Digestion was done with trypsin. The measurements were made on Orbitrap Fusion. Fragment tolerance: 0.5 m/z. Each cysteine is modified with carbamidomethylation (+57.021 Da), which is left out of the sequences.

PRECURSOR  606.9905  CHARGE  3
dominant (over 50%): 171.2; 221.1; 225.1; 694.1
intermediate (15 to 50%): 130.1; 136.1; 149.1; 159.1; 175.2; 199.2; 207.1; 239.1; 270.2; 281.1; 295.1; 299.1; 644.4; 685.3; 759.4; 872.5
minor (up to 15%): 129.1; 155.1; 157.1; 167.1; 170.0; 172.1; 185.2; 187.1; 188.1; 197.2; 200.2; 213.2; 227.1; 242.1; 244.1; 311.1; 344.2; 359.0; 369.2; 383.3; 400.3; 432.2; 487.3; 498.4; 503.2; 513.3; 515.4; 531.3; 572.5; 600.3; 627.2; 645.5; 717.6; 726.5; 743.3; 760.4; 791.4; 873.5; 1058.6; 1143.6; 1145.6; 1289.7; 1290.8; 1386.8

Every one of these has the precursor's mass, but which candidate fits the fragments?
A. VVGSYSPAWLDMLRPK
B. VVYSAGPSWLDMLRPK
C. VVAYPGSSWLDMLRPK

Candidate C: VVAYPGSSWLDMLRPK.

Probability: 99%
Ion assignments: y1-H2O (129.1), y1-NH3 (130.1), imm(Y) (136.1), imm(W) (159.1), a2 (171.2), b2 (199.2), y2-NH3 (227.1), a3 (242.1), y2 (244.1), b3 (270.2), y3-NH3 (383.3), y3 (400.3), y4 (513.3), y5 (644.4), y12(2+) (694.1), b8-H2O (743.3), y6 (759.4), y6 iso1 (760.4), y7 (872.5), y7 iso1 (873.5), y8 (1058.6), y9 (1145.6), y11 (1289.7), y11 iso1 (1290.8), y12 (1386.8)